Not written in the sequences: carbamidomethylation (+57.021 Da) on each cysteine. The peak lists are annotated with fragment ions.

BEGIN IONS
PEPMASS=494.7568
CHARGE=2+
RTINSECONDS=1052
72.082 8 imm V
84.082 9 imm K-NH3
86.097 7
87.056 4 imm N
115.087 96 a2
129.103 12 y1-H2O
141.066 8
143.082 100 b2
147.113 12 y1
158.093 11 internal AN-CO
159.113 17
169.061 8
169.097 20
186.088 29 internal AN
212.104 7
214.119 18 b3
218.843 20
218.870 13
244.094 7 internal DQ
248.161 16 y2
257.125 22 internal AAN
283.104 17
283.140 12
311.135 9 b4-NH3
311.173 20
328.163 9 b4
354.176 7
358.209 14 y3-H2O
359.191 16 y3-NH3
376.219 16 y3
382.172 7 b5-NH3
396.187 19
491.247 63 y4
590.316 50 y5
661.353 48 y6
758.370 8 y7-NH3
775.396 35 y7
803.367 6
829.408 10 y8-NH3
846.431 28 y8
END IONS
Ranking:
1. AAANAVDQTK	0.99
Formula: C40H69N13O16 | Precursor mass error: +0.5 ppm | Bonds covered: 8 of 9 | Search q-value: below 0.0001 | Residues whose order the peaks leave open: none

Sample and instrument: Organism: Drosophila melanogaster. Proteolysis was carried out with trypsin. Data were collected with HCD fragmentation on Q Exactive HF.